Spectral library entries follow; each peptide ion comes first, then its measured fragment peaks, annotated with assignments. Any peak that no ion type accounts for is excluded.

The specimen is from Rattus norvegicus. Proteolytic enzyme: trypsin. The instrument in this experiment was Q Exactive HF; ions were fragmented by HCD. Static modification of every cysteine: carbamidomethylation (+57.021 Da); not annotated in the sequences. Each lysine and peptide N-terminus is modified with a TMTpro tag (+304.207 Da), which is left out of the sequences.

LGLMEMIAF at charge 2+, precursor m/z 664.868
#1 120.08|0.841 (imm F)
#2 166.09|0.206 (y1)
#3 237.12|0.077 (y2)
#4 305.21|0.313 (tag ion)
#5 390.30|0.168 (a1)
#6 418.30|0.489 (b1)
#7 475.32|0.288 (b2)
#8 560.41|0.134 (a3)
#9 588.40|0.659 (b3)
#10 719.45|0.389 (b4)
#11 820.49|0.125 (a5)
#12 848.49|1.000 (b5)
#13 979.52|0.108 (b6)
Probability correct: 0.99

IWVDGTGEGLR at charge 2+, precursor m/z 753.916
#1 143.12|0.039 (int GL-CO)
#2 157.11|0.017 (y1-H2O)
#3 158.09|0.090 (y1-NH3)
#4 159.09|0.067 (imm W)
#5 171.11|0.030 (int GL)
#6 175.12|0.268 (y1)
#7 187.07|0.034 (int GE)
#8 244.09|0.031 (int GEG)
#9 258.16|0.028 (int WV-CO)
#10 271.18|0.030 (y2-NH3)
#11 286.15|0.018 (int WV)
#12 288.20|0.025 (y2)
#13 305.21|0.254 (tag ion)
#14 328.20|0.073 (y3-NH3)
#15 345.22|0.289 (y3)
#16 357.18|0.014 (int GEGL)
#17 390.30|0.217 (a1)
#18 418.30|0.293 (b1)
#19 457.24|0.017 (y4-NH3)
#20 474.27|0.017 (y4)
#21 514.26|0.035 (y5-NH3)
#22 531.29|0.037 (y5)
#23 576.38|0.022 (a2)
#24 604.38|0.094 (b2)
#25 632.34|0.024 (y6)
#26 671.35|0.041 (y7-H2O)
#27 672.33|0.045 (y7-NH3)
#28 675.45|0.015 (a3)
#29 689.36|1.000 (y7)
#30 703.45|0.049 (b3)
#31 787.36|0.033 (y8-NH3)
#32 804.38|0.058 (y8)
#33 818.47|0.069 (b4)
#34 903.45|0.054 (y9)
#35 1072.51|0.015 (y10-NH3)
#36 1089.53|0.149 (y10)
Probability correct: 0.99

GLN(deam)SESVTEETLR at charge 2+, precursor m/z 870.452
#1 158.09|0.188 (y1-NH3)
#2 175.12|0.884 (y1)
#3 187.14|0.116 (int TL-CO)
#4 199.07|0.053 (int SE-H2O)
#5 201.12|0.035 (int VT)
#6 203.10|0.041 (int TE-CO)
#7 213.09|0.102 (int TE-H2O)
#8 215.14|0.076 (int TL)
#9 217.08|0.052 (int SE)
#10 231.10|0.152 (int TE)
#11 270.14|0.061 (int SVT-H2O)
#12 271.18|0.119 (y2-NH3)
#13 286.10|0.061 (int SES-H2O)
#14 288.16|0.040 (int SVT)
#15 288.20|0.145 (y2)
#16 304.11|0.035 (int SES)
#17 305.21|0.211 (tag ion)
#18 334.24|0.045 (a1)
#19 342.13|0.067 (int TEE-H2O)
#20 360.14|0.114 (int TEE)
#21 362.24|0.265 (b1)
#22 372.22|0.059 (y3-NH3)
#23 389.25|0.408 (y3)
#24 447.32|0.091 (a2)
#25 461.19|0.053 (int TEET)
#26 475.32|0.130 (b2)
#27 500.28|0.055 (y4-H2O)
#28 518.29|0.435 (y4)
#29 590.35|0.441 (b3)
#30 647.34|0.092 (y5)
#31 677.38|0.118 (b4)
#32 748.38|0.100 (y6)
#33 778.43|0.051 (a5)
#34 806.42|0.258 (b5)
#35 847.45|0.080 (y7)
#36 865.46|0.040 (a6)
#37 875.44|0.211 (b6-H2O)
#38 893.45|0.254 (b6)
#39 934.48|0.384 (y8)
#40 964.52|0.040 (a7)
#41 974.51|0.064 (b7-H2O)
#42 992.52|0.106 (b7)
#43 1063.52|0.056 (y9)
#44 1075.56|0.043 (b8-H2O)
#45 1093.57|0.045 (b8)
#46 1132.55|0.113 (y10-H2O)
#47 1150.56|1.000 (y10)
#48 1222.61|0.038 (b9)
#49 1248.56|0.046 (y11-NH3)
#50 1265.59|0.097 (y11)
#51 1378.67|0.068 (y12)
#52 1435.69|0.077 (b11-NH3)
Probability correct: 0.99

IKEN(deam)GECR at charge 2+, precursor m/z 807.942
#1 157.11|0.010 (y1-H2O)
#2 158.09|0.029 (y1-NH3)
#3 175.12|0.105 (y1)
#4 305.21|0.072 (tag ion)
#5 318.12|0.098 (y2-NH3)
#6 335.15|0.384 (y2)
#7 347.10|0.019 (int GEC)
#8 390.30|0.039 (a1)
#9 418.30|0.072 (b1)
#10 464.19|0.011 (y3)
#11 503.20|0.012 (y4-H2O)
#12 504.19|0.057 (y4-NH3)
#13 521.21|1.000 (y4)
#14 547.84|0.024 (b4++)
#15 618.23|0.081 (y5-H2O)
#16 619.21|0.041 (y5-NH3)
#17 636.24|0.182 (y5)
#18 765.28|0.016 (y6)
#19 798.94|0.012 (p-H2O++)
#20 850.60|0.027 (b2)
#21 979.64|0.018 (b3)
#22 1094.67|0.068 (b4)
#23 1197.58|0.016 (y7)
Probability correct: 0.99